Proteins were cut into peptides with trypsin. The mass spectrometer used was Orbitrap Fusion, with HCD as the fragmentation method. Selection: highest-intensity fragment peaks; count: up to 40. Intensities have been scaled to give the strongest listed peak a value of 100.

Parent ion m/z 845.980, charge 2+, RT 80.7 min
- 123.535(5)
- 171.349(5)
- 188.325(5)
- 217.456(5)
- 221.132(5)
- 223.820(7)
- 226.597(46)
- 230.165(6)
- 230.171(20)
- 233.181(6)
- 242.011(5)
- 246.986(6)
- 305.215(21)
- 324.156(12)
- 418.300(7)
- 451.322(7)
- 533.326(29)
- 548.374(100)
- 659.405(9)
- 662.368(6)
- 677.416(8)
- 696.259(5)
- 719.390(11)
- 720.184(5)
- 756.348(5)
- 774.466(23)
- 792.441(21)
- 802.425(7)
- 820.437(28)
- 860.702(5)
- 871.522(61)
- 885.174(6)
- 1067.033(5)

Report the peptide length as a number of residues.
Length: 10 residues.

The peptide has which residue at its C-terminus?
The residue is lysine (K).

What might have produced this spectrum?
[+304.2071]-LDEGTPPEPK[+304.2071]
Chance of being right: 99%
Alternative assignments: none

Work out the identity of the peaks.
cleaved tag (305.215), int PPE (324.156), b1 (418.300), y1 (451.322), b2 (533.326), y2 (548.374), y3-H2O (659.405), b3 (662.368), y3 (677.416), b4 (719.390), y4 (774.466), a5 (792.441), b5-H2O (802.425), b5 (820.437), y5 (871.522)